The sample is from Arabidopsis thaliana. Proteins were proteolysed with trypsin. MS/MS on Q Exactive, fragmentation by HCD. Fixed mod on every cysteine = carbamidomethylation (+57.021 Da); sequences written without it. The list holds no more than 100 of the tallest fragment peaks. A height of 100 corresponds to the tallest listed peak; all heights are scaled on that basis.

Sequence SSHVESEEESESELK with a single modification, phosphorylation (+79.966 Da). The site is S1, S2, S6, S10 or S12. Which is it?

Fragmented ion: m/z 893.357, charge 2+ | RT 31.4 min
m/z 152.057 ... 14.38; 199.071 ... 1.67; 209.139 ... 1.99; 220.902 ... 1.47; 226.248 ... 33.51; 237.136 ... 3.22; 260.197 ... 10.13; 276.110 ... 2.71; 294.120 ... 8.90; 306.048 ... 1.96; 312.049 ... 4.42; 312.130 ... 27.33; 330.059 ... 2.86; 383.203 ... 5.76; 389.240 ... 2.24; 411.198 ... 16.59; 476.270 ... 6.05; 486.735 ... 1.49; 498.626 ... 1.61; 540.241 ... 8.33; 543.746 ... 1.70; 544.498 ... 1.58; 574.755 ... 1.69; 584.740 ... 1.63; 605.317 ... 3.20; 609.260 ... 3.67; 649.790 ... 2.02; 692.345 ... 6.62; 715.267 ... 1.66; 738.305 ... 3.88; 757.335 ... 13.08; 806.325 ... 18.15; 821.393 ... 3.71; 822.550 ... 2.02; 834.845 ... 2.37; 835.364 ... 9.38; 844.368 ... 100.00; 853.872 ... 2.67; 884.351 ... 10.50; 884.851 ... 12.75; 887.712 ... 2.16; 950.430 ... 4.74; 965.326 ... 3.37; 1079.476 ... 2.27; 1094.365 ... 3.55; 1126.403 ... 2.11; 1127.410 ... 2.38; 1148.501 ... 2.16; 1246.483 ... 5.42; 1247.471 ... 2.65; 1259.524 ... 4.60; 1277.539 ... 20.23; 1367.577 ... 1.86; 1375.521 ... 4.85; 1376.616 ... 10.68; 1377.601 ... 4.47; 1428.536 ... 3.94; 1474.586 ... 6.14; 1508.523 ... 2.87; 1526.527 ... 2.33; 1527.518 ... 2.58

The peptide is SSHVES[+79.9663]EEESESELK, with the modification on S6. b3 at 312.130, y13^2 at 806.325 and y12 at 1474.586: consistent with S6, not with S2. Localization to S6 is in line with y6 at 692.345, y7 at 821.393 and y8 at 950.430; localization to S10 is not. Ion evidence (b3 at 312.130, y13^2 at 806.325 and y12 at 1474.586) fits S6, not S1.

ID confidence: 99%
Peak identities: 209.139 internal HV-CO; 237.136 internal HV; 260.197 y2; 294.120 b3-H2O; 312.130 b3; 383.203 a4; 389.240 y3; 411.198 b4; 476.270 y4; 540.241 b5; 574.755 y10-H3PO4^2; 605.317 y5; 609.260 b6-H3PO4; 692.345 y6; 738.305 b7-H3PO4; 757.335 y13-H3PO4^2; 806.325 y13^2; 821.393 y7; 844.368 precursor-H3PO4^2; 884.351 precursor-H2O^2; 884.851 precursor-NH3^2; 950.430 y8; 965.326 b8; 1079.476 y9; 1094.365 b9; 1148.501 y10-H3PO4; 1246.483 y10; 1277.539 y11-H3PO4; 1375.521 y11; 1376.616 y12-H3PO4; 1428.536 b13-H3PO4; 1474.586 y12; 1508.523 b13-H2O; 1526.527 b13; 1527.518 b13 iso1